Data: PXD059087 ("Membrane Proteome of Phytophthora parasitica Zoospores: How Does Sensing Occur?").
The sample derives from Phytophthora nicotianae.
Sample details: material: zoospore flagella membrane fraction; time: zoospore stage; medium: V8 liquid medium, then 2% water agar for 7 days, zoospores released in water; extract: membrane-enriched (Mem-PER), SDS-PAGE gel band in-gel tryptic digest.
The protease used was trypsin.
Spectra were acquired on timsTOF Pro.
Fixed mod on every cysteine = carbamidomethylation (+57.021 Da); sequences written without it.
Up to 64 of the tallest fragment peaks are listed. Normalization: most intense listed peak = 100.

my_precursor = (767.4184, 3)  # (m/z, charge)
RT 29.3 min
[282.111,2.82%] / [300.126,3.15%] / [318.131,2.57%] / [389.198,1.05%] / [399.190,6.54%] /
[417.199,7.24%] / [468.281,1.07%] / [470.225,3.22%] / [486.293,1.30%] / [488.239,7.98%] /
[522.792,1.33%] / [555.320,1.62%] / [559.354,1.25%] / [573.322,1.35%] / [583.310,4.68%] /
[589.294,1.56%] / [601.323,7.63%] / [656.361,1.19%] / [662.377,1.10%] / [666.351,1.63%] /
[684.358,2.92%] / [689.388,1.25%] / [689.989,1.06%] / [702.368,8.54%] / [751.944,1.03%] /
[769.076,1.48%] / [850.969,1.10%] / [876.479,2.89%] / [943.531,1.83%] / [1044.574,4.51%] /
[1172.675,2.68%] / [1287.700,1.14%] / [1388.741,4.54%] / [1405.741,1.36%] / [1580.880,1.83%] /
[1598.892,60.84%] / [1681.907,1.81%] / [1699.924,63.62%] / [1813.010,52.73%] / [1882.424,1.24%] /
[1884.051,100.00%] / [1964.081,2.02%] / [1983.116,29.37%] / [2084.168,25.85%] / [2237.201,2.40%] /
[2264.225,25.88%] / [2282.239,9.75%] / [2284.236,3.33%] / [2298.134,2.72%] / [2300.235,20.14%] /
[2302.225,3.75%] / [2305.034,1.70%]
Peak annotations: [(559.354, "y5"), (876.479, "y8"), (1044.574, "y10"), (522.792, "y10^2"), (1172.675, "y11"), (1287.700, "y12"), (1388.741, "y13"), (1598.892, "y15"), (1699.924, "y16"), (1813.010, "y17"), (1884.051, "y18"), (1983.116, "y19"), (2084.168, "y20"), (318.131, "b3"), (417.199, "b4"), (488.239, "b5"), (601.323, "b6"), (702.368, "b7"), (1580.880, "y15-H2O"), (1681.907, "y16-H2O"), (399.190, "b4-H2O"), (470.225, "b5-H2O"), (583.310, "b6-H2O"), (684.358, "b7-H2O"), (2300.235, "parent"), (555.320, "int PITDK")]
Plausible peptides:
- DTTVAITPITDKPASETATVLR (prob. 0.99)
Modified residues: none
Molecular formula: C99H170N26O36
Calculated monoisotopic mass: 2299.2271 Da
Precursor error: +2.7 ppm
Explained intensity: 85%
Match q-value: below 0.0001
Neutral mass: 2299.233 Da